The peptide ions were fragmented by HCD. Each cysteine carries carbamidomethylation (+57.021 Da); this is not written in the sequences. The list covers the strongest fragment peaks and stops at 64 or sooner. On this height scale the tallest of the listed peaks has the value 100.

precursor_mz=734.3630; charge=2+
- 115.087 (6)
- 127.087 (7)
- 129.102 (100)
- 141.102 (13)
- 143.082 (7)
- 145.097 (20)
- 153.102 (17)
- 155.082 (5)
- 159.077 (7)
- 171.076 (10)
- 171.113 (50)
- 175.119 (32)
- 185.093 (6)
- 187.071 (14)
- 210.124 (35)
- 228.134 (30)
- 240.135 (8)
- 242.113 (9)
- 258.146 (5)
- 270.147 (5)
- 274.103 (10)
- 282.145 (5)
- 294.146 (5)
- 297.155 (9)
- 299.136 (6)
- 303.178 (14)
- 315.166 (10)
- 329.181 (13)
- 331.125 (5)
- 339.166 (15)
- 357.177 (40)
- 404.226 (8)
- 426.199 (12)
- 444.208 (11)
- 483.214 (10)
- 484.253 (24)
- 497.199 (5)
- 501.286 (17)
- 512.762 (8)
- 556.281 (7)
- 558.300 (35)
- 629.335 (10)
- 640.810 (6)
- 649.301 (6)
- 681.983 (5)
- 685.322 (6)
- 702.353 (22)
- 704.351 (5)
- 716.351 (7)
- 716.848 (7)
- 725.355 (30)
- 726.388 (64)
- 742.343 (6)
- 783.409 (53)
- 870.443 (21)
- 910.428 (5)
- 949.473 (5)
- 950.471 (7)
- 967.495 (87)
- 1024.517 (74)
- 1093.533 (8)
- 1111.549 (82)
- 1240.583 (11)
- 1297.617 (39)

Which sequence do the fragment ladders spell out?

For precursor m/z 734.3630 and charge 2+: neutral mass 1466.711 Da.

y series, read from the C-terminus, starting from water plus a proton (19.018):
y1 175.119: +156.101 = R
y? 303.178: +128.059 = perhaps Q, or A + G (order unknown)
y? 404.226: +101.048 = T
y? 558.300: +154.074 = perhaps G + P (order unknown)
y? 629.335: +71.035 = A
y? 726.388: +97.053 = P
y? 783.409: +57.021 = G
y? 870.443: +87.034 = S
y? 967.495: +97.052 = P
y? 1024.517: +57.022 = G
y? 1111.549: +87.032 = S
y? 1240.583: +129.034 = E
y? 1297.617: +57.034 = G
The whole peptide (MH+) lies 170.10 above the last y ion, matching perhaps A + V, or G + L/I (order unknown)

From the N-terminus, the b series, with one proton (1.007) as its origin:
b? 171.113: +170.106 = perhaps A + V, or G + L/I (order unknown)
b? 228.134: +57.021 = G
b? 357.177: +129.043 = E
b? 444.208: +87.031 = S
b? 685.322: +241.114 = an unresolved gap
b? 742.343: +57.021 = G
b? 910.428: +168.085 = perhaps A + P (order unknown)

So far the sequence reads <gap 170.106>GESGPSGPA<gap 154.074>T<gap 128.059>R, with masses in place of the unread parts.

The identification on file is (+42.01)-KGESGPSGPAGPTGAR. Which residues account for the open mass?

- (+42.01)-K: calculated 170.106, observed 170.106
- GP: calculated 154.074, observed 154.074
- GA: calculated 128.059, observed 128.059
Peptide mass: 1466.711 Da (calculated).

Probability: 0.99
Explained peaks:
y11	967.50
y13	1111.55
y12	1024.52
y8	726.39
y9	783.41
b1	171.11
b3	357.18
y15	1297.62
b2-H2O	210.12
y6	558.30
y1	175.12
precursor-H2O 2+	725.36
b2	228.13
y11 2+	484.25
y10	870.44
b3-H2O	339.17
int GE	187.07
y3	303.18
a3	329.18
b4-H2O	426.20
b4	444.21
y14	1240.58
int GES	274.10
b5-H2O	483.21
y7	629.34
int SGP	242.11
y12 2+	512.76
y13-H2O	1093.53
y4	404.23
int GP-CO	127.09
y11-NH3	950.47
int TG	159.08
y13 2+	556.28
b8	742.34
int PS	185.09
b7	685.32
int GPSG	299.14
int GP	155.08
b10	910.43
int GESG	331.13